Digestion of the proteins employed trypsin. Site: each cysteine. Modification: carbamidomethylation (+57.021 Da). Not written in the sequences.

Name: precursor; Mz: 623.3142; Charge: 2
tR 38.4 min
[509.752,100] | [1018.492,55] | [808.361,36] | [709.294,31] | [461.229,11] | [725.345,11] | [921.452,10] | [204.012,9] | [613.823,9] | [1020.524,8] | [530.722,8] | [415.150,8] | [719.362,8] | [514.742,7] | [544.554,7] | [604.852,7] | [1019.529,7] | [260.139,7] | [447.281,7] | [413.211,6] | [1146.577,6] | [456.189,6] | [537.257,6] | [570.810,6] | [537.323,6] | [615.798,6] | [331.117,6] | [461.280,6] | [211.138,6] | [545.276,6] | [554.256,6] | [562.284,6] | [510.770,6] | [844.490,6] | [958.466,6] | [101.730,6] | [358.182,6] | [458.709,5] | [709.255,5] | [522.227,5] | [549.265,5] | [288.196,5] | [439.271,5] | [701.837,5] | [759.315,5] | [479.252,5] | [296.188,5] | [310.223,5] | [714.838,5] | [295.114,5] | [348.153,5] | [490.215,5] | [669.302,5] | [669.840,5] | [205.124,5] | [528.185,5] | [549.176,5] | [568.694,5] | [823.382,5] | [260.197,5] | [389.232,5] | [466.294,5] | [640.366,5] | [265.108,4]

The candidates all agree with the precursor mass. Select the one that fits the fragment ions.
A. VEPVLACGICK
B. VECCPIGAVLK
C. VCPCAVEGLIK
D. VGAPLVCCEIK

D - VGAPLVCCEIK. Matched b and y ions: 1 for A, 4 for B, 2 for C and 11 for D.

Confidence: 0.99
Peak identities: y2 260.197, y3 389.232, y4 549.265, y5 709.294, y6 808.361, y7 921.452, y7^2 461.229, y8 1018.492, y8^2 509.752, y9^2 545.276, y10 1146.577, int. VCCE 549.176